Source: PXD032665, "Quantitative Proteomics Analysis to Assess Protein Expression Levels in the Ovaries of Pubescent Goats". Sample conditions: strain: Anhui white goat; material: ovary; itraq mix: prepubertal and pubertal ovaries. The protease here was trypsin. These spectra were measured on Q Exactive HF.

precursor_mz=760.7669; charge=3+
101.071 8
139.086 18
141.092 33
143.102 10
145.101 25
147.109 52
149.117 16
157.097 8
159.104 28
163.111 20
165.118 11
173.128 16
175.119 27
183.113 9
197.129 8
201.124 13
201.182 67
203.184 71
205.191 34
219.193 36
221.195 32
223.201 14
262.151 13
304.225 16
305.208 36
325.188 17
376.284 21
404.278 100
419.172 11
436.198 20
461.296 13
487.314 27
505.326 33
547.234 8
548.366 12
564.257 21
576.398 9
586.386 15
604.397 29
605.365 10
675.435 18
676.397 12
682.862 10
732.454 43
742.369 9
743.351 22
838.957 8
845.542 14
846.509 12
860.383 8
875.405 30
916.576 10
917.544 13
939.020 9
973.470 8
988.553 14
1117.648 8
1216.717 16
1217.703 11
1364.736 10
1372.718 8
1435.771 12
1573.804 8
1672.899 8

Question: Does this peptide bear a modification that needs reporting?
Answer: Yes, this peptide carries an iTRAQ 8-plex tag on the N-terminus, an iTRAQ 8-plex tag on K9 and propionamide on C14.

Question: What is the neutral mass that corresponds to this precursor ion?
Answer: 2279.279 Da, found by subtracting 1.00728 from the m/z and multiplying the difference by 3.

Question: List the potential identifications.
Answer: (+304.21)-VTVAGLAGK(+304.21)DPVQC(+71.04)SR
Match confidence: 90%
Alternative assignments: nothing close

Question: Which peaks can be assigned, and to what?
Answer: 404.278 is b1; 732.454 is b5; 505.326 is b2; 875.405 is y7; 604.397 is b3; 487.314 is b2-H2O; 175.119 is y1; 743.351 is y6-NH3; 564.257 is y4; 376.284 is a1; 436.198 is y3; 675.435 is b4; 325.188 is int PVQ; 173.128 is int TV-CO; 586.386 is b3-H2O; 845.542 is b6; 201.124 is int TV; 262.151 is y2; 676.397 is int AGK(+304.21)D; 1435.771 is y10; 419.172 is y3-NH3; 682.862 is y9²⁺; 916.576 is b7; 1364.736 is y9; 183.113 is int TV-H2O; 576.398 is a3; 742.369 is y6-H2O; 939.020 is y15²⁺; 838.957 is y13²⁺; 101.071 is imm. Q; 197.129 is int PV; 547.234 is y4-NH3

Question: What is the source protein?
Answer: protein deglycase (A0A8C2RPP3), residues 33 to 48 (shared; other genes: 3).

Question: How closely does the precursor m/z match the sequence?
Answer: Calculated m/z 760.7700 implies an error of -4.0 ppm.

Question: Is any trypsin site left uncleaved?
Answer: n = 1; after K9.